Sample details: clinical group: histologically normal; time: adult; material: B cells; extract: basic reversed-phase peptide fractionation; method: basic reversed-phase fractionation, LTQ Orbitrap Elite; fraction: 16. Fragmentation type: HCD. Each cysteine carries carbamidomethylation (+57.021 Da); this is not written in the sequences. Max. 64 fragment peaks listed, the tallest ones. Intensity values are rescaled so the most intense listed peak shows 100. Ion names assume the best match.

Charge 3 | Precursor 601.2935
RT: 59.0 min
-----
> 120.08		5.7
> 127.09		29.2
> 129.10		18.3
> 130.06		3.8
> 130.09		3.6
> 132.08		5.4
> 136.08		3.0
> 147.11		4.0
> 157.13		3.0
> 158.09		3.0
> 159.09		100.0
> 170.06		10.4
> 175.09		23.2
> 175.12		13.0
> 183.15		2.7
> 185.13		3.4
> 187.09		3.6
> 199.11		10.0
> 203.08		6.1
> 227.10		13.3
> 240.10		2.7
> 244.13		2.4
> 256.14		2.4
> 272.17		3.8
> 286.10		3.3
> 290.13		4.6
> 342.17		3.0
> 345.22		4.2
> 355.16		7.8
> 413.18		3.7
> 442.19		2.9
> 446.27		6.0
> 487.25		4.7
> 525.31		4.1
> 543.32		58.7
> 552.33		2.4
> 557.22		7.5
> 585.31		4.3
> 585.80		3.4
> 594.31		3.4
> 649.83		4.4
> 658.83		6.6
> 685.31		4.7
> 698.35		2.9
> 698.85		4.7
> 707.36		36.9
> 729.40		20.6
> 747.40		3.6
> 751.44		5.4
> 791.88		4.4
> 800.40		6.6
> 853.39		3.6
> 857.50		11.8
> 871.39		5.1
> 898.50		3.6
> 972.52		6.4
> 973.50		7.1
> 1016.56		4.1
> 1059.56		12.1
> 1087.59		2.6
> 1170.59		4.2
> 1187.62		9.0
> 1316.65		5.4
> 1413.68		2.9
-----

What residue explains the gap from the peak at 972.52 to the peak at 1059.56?
For a gap of 87.04, the match is serine (S), with residue mass 87.03.

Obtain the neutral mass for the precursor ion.
1800.859 Da, i.e. (m/z − 1.00728) × 3.

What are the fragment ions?
175.12 [y1 +R] | 345.22 [y3 +AV] | 446.27 [y4 +T] | 543.32 [y5 +P] | 272.17 [y5^2] | 729.40 [y6 +W] | 857.50 [y7 +K] | 972.52 [y8 +D] | 1059.56 [y9 +S] | 1187.62 [y10 +Q] | 594.31 [y10^2] | 1316.65 [y11 +E] | 658.83 [y11^2] | 707.36 [y12^2 +P] | 800.40 [y13^2 +W] | 203.08 [b2 +AM] | 158.09 [y1-17] | 525.31 [y5-18] | 1170.59 [y10-17] | 585.31 [y10-18^2] | 585.80 [y10-17^2] | 649.83 [y11-18^2] | 698.35 [y12-18^2] | 698.85 [y12-17^2] | 791.88 [y13-17^2] | 175.09 [a2] | 199.11 [internal PT] | 227.10 [internal PE] | 244.13 [internal DK] | 355.16 [internal PEQ] | 413.18 [internal WPE] | 442.19 [internal PEQS] | 557.22 [internal PEQSD] | 685.31 [internal PEQSDK] | 159.09 [imm. W]

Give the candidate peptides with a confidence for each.
AMWPEQSDKWPTAVR (firm)